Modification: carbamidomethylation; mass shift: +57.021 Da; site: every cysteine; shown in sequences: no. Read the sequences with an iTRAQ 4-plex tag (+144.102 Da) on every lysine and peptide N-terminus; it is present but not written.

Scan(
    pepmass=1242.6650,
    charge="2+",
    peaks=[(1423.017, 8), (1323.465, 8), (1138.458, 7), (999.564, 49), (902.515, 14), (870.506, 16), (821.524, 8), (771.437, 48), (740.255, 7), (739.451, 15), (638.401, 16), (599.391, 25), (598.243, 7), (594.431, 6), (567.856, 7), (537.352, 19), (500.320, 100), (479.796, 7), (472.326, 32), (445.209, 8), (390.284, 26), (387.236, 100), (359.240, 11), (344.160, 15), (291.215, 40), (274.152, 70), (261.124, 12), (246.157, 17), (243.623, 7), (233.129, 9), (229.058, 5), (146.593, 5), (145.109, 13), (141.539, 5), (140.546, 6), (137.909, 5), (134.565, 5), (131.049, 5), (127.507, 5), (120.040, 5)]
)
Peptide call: EILVGDVGQTVDDPYTTFVK (90%)
Mods: only the fixed ones
Elemental formula: C107[13C]6H178N24[15N]2O36
Calculated monoisotopic mass: 2483.3039 Da
Error: +4.6 ppm
Explained intensity: 82%
Backbone bonds with an ion: 13 of 19
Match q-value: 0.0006
Protein: Cofilin-1 (Cfl1, P18760)
Organism: Mus musculus
Observed mass: 2483.315 Da
Residues the ladder does not order: G5-D6, G8-D13
Peak labels: 387.236 (b2), 500.320 (b3), 274.152 (b1), 999.564 (y7), 771.437 (b6), 291.215 (y1), 472.326 (a3), 390.284 (y2), 599.391 (b4), 537.352 (y3), 246.157 (a1), 638.401 (y4), 870.506 (b7), 739.451 (y5), 902.515 (y6), 145.109 (intact tag), 261.124 (int(PY)), 359.240 (a2), 233.129 (int(PY-CO))

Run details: In terms of species, the sample is from Mus musculus. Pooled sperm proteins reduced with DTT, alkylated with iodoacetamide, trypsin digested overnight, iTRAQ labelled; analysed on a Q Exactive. Experimental condition: material: sperm; itraq mix: Cmtm4 knockout and wild type. The digest was prepared with trypsin. The mass spectrometer was Q Exactive.